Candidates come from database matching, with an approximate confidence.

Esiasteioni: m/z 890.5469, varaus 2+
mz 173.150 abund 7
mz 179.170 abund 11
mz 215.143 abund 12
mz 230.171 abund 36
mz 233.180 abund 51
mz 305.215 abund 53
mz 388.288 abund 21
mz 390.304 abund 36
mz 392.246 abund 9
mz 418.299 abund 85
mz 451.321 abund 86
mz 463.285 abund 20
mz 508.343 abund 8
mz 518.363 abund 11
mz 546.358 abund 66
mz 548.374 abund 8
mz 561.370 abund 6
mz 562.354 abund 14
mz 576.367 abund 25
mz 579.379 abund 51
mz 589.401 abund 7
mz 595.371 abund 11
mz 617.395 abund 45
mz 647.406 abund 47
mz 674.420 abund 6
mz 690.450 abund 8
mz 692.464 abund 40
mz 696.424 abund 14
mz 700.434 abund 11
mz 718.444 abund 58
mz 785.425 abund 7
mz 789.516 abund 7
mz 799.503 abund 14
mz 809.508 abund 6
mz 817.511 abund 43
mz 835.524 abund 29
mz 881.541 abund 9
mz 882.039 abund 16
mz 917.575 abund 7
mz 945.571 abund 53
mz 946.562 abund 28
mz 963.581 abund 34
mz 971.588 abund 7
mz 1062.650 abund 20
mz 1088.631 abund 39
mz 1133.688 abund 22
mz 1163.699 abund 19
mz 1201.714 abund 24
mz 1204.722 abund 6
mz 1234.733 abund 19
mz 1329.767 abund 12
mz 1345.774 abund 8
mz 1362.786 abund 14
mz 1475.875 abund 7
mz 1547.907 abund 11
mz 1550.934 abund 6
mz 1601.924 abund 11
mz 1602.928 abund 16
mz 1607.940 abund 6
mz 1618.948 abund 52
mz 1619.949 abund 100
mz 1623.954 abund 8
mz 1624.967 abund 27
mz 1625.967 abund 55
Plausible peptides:
- (tmtpro)-LQATVQE(me)LQK(tmtpro) (prob. 0.90)
Modifications: a TMTpro tag on the N-terminus, methylation on E7 and a TMTpro tag on K10; Molecular formula: C67[13C]14H140N16[15N]4O23; Precursor mass error: +2.3 ppm; Explained intensity: 61%; Cleavages seen: 9 of 9; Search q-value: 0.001; Measured neutral mass: 1779.079 Da; Order not fixed by the main ion series: none
What each peak is: 451.321: y(1)+ | 579.379: y(2)+ | 692.464: y(3)+ | 835.524: y(4)+ | 963.581: y(5)+ | 1062.650: y(6)+ | 1163.699: y(7)+ | 1234.733: y(8)+ | 1362.786: y(9)+ | 418.299: b(1)+ | 546.358: b(2)+ | 617.395: b(3)+ | 718.444: b(4)+ | 817.511: b(5)+ | 945.571: b(6)+ | 1088.631: b(7)+ | 1201.714: b(8)+ | 1329.767: b(9)+ | 561.370: y(2)-H2O+ | 562.354: y(2)-NH3+ | 946.562: y(5)-NH3+ | 1345.774: y(9)-NH3+ | 700.434: b(4)-H2O+ | 799.503: b(5)-H2O+ | 390.304: a(1)+ | 518.363: a(2)+ | 589.401: a(3)+ | 690.450: a(4)+ | 789.516: a(5)+ | 917.575: a(6)+ | 881.541: precursor-H2O++ | 882.039: precursor-NH3++ | 305.215: cleaved tag

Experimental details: Species sampled: Homo sapiens. Experimental condition: material: cells; health: childhood B cell precursor acute lymphoblastic leukemia; extract: soluble protein after heat treatment; fraction: 56. The proteins had been digested by trypsin. The instrument was Q Exactive HF, and the fragmentation method was HCD.